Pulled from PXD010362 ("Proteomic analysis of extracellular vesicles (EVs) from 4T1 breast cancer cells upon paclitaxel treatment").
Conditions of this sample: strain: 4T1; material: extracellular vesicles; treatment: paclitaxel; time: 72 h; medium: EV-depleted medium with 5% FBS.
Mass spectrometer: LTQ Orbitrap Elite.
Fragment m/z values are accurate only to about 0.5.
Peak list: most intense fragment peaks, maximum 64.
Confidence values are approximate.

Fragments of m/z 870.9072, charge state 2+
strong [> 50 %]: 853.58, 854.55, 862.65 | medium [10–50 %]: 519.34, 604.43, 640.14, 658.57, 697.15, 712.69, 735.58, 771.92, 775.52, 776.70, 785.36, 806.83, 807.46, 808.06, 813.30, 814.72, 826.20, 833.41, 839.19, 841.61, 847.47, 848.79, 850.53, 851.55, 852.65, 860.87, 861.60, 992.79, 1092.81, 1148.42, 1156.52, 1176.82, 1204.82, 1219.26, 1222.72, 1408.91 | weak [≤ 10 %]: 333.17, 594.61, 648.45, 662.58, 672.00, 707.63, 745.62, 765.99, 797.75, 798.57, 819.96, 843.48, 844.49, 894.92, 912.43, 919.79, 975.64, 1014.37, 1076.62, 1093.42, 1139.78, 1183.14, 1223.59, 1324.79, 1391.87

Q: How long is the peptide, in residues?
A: Peptide length = 14 residues.

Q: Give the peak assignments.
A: y12++ = 785.36, y8+ = 1092.81, b12+ = 1408.91, b10-H2O+ = 1204.82, y11++ = 735.58, y4+ = 519.34, b10+ = 1222.72, y2+ = 333.17, b9-NH3+ = 1076.62, y5+ = 648.45, b12-NH3+ = 1391.87, b10+ 13C = 1223.59

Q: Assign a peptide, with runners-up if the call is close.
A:
1. TAVFDDC(cam)RKEGEWK, confident, 99%

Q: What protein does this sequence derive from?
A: Syntaxin-binding protein 3 (Stxbp3, Q60770), residues 20 to 33.

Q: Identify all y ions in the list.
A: y2, y4, y5, y8, y11 and y12.

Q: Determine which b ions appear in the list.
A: b10 and b12.

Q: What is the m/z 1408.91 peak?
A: The peak at m/z 1408.91 is assigned to b12+, which represents the first 12 residues (TAVFDDCRKEGE), charge 1+.